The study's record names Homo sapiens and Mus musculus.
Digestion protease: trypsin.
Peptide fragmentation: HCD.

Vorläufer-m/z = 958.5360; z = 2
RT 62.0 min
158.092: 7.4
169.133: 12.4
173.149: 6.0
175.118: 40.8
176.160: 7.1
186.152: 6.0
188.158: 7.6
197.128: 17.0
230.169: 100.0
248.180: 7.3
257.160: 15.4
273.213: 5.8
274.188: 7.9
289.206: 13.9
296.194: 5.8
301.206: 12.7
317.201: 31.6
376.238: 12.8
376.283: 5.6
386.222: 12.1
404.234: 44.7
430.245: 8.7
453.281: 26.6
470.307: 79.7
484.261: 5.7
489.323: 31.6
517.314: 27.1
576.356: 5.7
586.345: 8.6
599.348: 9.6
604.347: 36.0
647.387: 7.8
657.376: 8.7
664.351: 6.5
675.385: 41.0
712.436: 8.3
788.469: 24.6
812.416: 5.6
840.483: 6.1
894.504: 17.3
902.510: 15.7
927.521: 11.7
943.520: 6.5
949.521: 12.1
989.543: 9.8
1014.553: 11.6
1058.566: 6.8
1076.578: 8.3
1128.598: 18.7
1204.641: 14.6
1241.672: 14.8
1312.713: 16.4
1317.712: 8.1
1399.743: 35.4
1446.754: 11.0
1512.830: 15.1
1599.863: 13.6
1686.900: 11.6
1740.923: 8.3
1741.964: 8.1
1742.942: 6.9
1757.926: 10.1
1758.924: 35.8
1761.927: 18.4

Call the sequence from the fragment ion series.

Neutral mass 1915.057 Da (precursor m/z 958.5360, 2+).

Series: y; read from: C-terminus; start: water plus a proton (19.018):
y1 175.118: +156.100 = R
y2 274.188: +99.070 = V
y4 470.307: +196.119 = a gap that could be P + V
y5 599.348: +129.041 = E
y6 712.436: +113.088 = L/I
y7 840.483: +128.047 = Q
y8 927.521: +87.038 = S
y9 1014.553: +87.032 = S
y10 1128.598: +114.045 = N
y11 1241.672: +113.074 = L/I
y12 1312.713: +71.041 = A
y13 1399.743: +87.030 = S
y14 1512.830: +113.087 = L/I
y15 1599.863: +87.033 = S
Beyond the last y ion, up to the whole peptide (MH+): 316.20 = S with the terminal +229.16

b series (read from the N-terminus; start 1.007, a proton):
b1 317.201: +316.194 = S with the terminal +229.16
b2 404.234: +87.033 = S
b3 517.314: +113.080 = L/I
b4 604.347: +87.033 = S
b5 675.385: +71.038 = A
b6 788.469: +113.084 = L/I
b7 902.510: +114.041 = N
b8 989.543: +87.033 = S
b9 1076.578: +87.035 = S
b10 1204.641: +128.063 = Q
b11 1317.712: +113.071 = L/I
b12 1446.754: +129.042 = E

Reading, N- to C-terminus: (tmt)-SSLSALNSSQLE<gap 196.119>VR (unresolved stretches are given as masses). Each L may be isoleucine.

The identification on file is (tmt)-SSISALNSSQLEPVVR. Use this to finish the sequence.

PV weighs 196.121, for the gap of 196.119.
Calculated mass 1915.058 Da; observed 1915.057 Da.

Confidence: confident
Fragment assignments: 158.09 [y1-NH3]; 169.13 [internal-PV-CO]; 175.12 [y1]; 197.13 [internal-PV]; 230.17 [tag ion]; 257.16 [y2-NH3]; 274.19 [y2]; 289.21 [a1]; 296.19 [internal-PVV]; 317.20 [b1]; 376.24 [a2]; 386.22 [b2-H2O]; 404.23 [b2]; 453.28 [y4-NH3]; 470.31 [y4]; 489.32 [a3]; 517.31 [b3]; 576.36 [a4]; 586.35 [b4-H2O]; 599.35 [y5]; 604.35 [b4]; 647.39 [a5]; 657.38 [b5-H2O]; 675.39 [b5]; 712.44 [y6]; 788.47 [b6]; 840.48 [y7]; 902.51 [b7]; 927.52 [y8]; 949.52 [prec-H2O²⁺]; 989.54 [b8]; 1014.55 [y9]; 1058.57 [b9-H2O]; 1076.58 [b9]; 1128.60 [y10]; 1204.64 [b10]; 1241.67 [y11]; 1312.71 [y12]; 1317.71 [b11]; 1399.74 [y13]; 1446.75 [b12]; 1512.83 [y14]; 1599.86 [y15]; 1741.96 [b15]